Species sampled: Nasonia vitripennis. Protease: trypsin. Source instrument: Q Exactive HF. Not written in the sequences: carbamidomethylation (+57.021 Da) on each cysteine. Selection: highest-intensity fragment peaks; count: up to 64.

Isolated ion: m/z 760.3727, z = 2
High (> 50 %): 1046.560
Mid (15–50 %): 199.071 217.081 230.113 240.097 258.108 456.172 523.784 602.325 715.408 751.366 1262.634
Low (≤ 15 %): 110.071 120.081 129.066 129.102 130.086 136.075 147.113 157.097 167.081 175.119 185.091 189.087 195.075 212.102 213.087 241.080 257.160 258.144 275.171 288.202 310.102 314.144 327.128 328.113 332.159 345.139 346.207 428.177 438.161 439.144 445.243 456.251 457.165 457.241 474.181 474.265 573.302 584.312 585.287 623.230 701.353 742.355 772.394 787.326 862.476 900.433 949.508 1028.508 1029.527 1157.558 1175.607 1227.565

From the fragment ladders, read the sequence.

At charge 2+, a precursor m/z of 760.3727 gives a neutral mass of 1518.731 Da.

Stepping through the y ions from the C-terminus, beginning from water plus a proton (19.018):
y1 147.113: +128.095 = K
y2 275.171: +128.058 = Q
y3 346.207: +71.036 = A
y4 474.265: +128.058 = Q
y5 602.325: +128.060 = Q
y6 715.408: +113.083 = L/I
y7 862.476: +147.068 = F
y8 949.508: +87.032 = S
y9 1046.560: +97.052 = P
y10 1175.607: +129.047 = E
y11 1262.634: +87.027 = S
What remains between the final y ion and the whole peptide (MH+)? 257.10 = a gap that fits A + W, or E + Q (order open)

The b series is read from the N-terminus and starts from a proton (1.007):
b2 258.108: +257.101 = a gap that fits A + W, or C(+57.02) + P, or E + Q (order open)
b3 345.139: +87.031 = S
b4 474.181: +129.042 = E

These singly charged ions give only part of the sequence: <gap 257.101>SEPSFLQQAQK. I and L are not distinguished.

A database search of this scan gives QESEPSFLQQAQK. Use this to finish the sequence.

Gap 257.101 -> QE (257.101)
Its calculated mass is 1518.731 Da, and the precursor gives 1518.731.

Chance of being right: 0.99
Peak identities:
  120.081 immonium F
  129.102 y1-H2O+
  130.086 y1-NH3+
  147.113 y1+
  157.097 PS-CO internal
  167.081 PS-H2O internal
  185.091 PS internal
  189.087 ES-CO internal
  199.071 ES-H2O internal
  217.081 ES internal
  230.113 a2+
  240.097 b2-H2O+
  241.080 b2-NH3+
  257.160 y2-H2O+
  258.108 b2+
  258.144 y2-NH3+
  275.171 y2+
  327.128 b3-H2O+
  328.113 b3-NH3+
  332.159 PSF internal
  345.139 b3+
  346.207 y3+
  445.243 PSFL internal
  456.172 b4-H2O+
  457.241 y4-NH3+
  474.181 b4+
  474.265 y4+
  523.784 y9++
  573.302 PSFLQ internal
  602.325 y5+
  715.408 y6+
  751.366 prec-H2O++
  787.326 b7-H2O+
  862.476 y7+
  949.508 y8+
  1029.527 y9-NH3+
  1046.560 y9+
  1175.607 y10+
  1227.565 b11-H2O+
  1262.634 y11+